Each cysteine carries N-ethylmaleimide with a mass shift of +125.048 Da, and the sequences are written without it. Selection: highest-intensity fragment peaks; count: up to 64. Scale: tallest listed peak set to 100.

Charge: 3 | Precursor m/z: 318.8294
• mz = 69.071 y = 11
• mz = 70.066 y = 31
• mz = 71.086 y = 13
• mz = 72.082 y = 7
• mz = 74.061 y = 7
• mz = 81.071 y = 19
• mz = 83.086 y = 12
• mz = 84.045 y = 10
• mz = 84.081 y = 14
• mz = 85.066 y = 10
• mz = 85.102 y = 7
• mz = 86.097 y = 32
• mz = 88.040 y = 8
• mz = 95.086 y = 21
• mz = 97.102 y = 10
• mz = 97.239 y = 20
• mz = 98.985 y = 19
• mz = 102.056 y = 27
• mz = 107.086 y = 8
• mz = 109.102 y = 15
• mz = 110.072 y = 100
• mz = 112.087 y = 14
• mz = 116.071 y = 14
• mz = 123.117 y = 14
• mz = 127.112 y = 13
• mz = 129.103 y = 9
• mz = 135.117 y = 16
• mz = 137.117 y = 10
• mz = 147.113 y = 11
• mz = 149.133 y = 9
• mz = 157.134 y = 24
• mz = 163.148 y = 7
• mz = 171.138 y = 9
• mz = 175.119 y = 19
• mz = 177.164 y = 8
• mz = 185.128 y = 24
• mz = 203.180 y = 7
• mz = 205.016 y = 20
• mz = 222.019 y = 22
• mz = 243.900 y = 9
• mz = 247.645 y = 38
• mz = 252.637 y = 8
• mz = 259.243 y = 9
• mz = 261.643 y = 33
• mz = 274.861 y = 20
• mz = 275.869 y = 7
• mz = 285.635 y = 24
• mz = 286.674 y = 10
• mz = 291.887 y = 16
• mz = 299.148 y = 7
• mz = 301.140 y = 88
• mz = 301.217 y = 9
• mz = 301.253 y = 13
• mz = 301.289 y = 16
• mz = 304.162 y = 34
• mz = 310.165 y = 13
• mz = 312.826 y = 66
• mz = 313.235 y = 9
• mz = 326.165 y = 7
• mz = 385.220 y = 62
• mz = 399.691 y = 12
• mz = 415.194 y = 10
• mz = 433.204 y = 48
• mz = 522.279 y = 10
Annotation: y_1 +R = 175.119 | y_2 +E = 304.162 | y_3 +E = 433.204 | y_4^2 +H = 285.635 | y_6^2 +ID = 399.691 | b_3 +RID = 385.220 | b_4 +H = 522.279 | b_4^2 = 261.643 | b_5^2 +E = 326.165 | y_3-H2O = 415.194 | b_4-H2O^2 = 252.637 | p-H2O^3 = 312.826 | imm. E-H2O = 84.045 | imm. L/I = 86.097 | imm. D = 88.040 | imm. E = 102.056 | imm. H = 110.072 | imm. R-NH3 = 112.087
Plausible peptides:
1. RIDHEER (confident)
Modifications: none
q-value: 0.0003

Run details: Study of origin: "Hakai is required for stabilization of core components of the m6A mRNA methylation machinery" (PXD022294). In terms of species, the sample is from Drosophila melanogaster. Recorded for this sample: strain: S2R+; material: cells; silac mix: Hakai knockdown (heavy) vs lacZ control knockdown (light), forward. The protease here was trypsin. Instrument used: Q Exactive Plus. Fragmentation used: HCD.